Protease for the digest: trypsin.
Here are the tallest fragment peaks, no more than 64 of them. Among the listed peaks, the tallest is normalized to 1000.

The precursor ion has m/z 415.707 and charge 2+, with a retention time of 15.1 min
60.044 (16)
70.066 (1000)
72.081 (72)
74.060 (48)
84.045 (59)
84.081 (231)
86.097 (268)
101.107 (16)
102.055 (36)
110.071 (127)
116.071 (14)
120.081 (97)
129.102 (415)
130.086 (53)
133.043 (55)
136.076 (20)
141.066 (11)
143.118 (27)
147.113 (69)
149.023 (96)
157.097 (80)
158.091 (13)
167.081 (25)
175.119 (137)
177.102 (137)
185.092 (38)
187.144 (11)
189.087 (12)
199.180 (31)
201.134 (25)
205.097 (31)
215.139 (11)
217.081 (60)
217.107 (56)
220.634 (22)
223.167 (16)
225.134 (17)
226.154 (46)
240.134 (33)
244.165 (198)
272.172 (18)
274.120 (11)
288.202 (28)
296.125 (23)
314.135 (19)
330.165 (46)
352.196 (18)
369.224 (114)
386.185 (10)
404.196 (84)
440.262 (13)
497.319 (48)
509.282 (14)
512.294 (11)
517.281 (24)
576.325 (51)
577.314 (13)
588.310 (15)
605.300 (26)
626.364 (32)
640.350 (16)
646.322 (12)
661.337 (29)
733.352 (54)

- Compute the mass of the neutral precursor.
  829.399 Da, where the mass equals 2 times (m/z − 1.00728).

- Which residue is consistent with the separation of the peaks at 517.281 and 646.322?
  The spacing of 129.041 matches glutamate (E), whose residue mass is 129.043.

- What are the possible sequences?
  PSEIC[Carbamidomethyl]PK
Certainty: 99%

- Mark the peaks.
  S immonium 60.044 | P immonium 70.066 | E-H2O immonium 84.045 | K-NH3 immonium 84.081 | L/I immonium 86.097 | K immonium 101.107 | E immonium 102.055 | y1-H2O 129.102 | y1-NH3 130.086 | C(cam) immonium 133.043 | y1 147.113 | a2 157.097 | b2-H2O 167.081 | b2 185.092 | int SE-CO 189.087 | int SE 217.081 | y2-H2O 226.154 | y2 244.165 | int IC[Carbamidomethyl] 274.120 | b3-H2O 296.125 | b3 314.135 | int SEI 330.165 | y3-H2O 386.185 | y3 404.196 | y4 517.281 | y5 646.322 | y6 733.352

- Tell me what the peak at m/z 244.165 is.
  The peak at m/z 244.165 comes from y2, that is, the last 2 residues (PK), charge 1+.

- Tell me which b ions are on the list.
  b2 and b3.

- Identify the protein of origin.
  Putative crp1/csrp1/crip1 (G4VJG3), residues 2 to 8.